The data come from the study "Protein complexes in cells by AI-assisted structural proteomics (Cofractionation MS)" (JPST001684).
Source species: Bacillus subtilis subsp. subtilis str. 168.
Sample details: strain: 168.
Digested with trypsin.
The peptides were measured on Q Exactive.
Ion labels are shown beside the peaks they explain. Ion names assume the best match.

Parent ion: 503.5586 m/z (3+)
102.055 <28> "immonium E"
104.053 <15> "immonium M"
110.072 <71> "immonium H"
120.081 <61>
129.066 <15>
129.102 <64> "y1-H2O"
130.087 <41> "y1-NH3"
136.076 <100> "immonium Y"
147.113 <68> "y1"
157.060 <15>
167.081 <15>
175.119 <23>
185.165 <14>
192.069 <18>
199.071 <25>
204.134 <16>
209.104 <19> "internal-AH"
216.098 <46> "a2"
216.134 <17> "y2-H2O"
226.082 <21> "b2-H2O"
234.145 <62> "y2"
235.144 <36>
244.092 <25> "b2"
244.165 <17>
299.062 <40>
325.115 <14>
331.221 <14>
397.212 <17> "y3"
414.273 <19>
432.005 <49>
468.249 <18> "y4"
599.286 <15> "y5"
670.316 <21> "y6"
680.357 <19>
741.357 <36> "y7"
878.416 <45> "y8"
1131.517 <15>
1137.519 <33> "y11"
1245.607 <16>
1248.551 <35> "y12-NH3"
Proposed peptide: NEQGMAHAAMAYSK, 0.99
Chemical formula: C62H97N19O21S2 | Precursor error: -0.5 ppm | Backbone bonds with an ion: 10 of 13 | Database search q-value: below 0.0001 | Protein's organism: Bacillus subtilis | Observed mass: 1507.654 Da